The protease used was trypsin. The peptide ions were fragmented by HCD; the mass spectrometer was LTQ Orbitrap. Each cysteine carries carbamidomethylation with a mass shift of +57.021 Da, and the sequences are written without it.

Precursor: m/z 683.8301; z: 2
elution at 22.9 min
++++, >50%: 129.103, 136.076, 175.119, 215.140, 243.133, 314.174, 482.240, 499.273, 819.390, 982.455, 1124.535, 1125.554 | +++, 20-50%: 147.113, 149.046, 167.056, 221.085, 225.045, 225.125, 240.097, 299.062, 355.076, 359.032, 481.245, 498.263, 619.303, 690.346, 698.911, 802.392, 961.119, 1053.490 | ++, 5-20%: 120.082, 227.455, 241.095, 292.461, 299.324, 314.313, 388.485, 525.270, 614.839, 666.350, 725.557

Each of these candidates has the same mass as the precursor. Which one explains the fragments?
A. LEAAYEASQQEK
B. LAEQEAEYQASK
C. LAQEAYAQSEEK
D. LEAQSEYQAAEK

A

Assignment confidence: almost certain
Annotated peaks:
- 147.113: y1
- 619.303: y5
- 690.346: y6
- 819.390: y7
- 982.455: y8
- 1053.490: y9
- 1124.535: y10
- 243.133: b2
- 314.174: b3
- 129.103: y1-H2O
- 225.125: b2-H2O
- 215.140: a2
- 136.076: imm Y